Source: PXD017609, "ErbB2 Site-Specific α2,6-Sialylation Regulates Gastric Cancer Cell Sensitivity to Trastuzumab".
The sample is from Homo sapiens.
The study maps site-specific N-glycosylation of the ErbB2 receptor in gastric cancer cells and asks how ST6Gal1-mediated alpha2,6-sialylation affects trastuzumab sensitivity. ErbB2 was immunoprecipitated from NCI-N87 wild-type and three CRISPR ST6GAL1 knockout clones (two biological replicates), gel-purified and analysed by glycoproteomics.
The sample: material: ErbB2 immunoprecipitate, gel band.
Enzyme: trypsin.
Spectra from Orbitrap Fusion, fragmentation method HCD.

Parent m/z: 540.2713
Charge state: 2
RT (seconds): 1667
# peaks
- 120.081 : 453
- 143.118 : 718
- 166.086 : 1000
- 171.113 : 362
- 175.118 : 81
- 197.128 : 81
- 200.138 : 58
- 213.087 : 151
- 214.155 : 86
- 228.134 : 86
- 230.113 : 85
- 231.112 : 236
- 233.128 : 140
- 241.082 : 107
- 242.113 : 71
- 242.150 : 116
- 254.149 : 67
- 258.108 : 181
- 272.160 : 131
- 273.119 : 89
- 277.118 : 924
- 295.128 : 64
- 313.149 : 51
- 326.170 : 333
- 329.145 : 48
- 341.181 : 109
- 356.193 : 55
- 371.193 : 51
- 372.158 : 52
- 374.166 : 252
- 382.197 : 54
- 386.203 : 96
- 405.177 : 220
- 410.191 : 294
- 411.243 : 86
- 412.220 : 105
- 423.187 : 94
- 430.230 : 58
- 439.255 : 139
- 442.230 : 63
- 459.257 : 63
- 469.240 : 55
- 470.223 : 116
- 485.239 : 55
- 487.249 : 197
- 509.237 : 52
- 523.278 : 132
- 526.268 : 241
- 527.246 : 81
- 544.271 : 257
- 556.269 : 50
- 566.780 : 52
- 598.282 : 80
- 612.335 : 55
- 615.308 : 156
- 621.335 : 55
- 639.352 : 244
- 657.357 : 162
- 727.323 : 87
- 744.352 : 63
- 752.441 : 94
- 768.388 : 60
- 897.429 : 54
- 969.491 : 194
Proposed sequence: AVTSANIQEF
Probability correct: 0.99
Lower-ranked matches: none close
PTMs: none
Formula: C47H74N12O17
Intensity explained: 63%
Backbone bonds with an ion: 7 of 9
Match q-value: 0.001
Protein: Receptor tyrosine-protein kinase erbB-2 (ERBB2, P04626)
Taxon: Homo sapiens
Measured neutral mass: 1078.528 Da
Termini: one end was not made by the enzyme
Stretches of unproven order: A1-V2, S4-A5
Fragment ions: y1 at 166.086, y2 at 295.128, y3 at 423.187, b2 at 171.113, b3 at 272.160, b5 at 430.230, b6 at 544.271, b7 at 657.357, y2-H2O at 277.118, y3-H2O at 405.177, b3-H2O at 254.149, b4-H2O at 341.181, b5-H2O at 412.220, b6-NH3 at 527.246, b7-H2O at 639.352, b8-NH3 at 768.388, b9-NH3 at 897.429, a2 at 143.118, int. NI-CO at 200.138, int. IQ-CO at 214.155, int. NI at 228.134, int. QE-CO at 230.113, int. IQ at 242.150, int. QE at 258.108, int. SAN at 273.119, int. NIQ at 356.193, int. IQE at 371.193, int. TSAN at 374.166, int. SANI at 386.203, int. NIQE at 485.239, immonium F at 120.081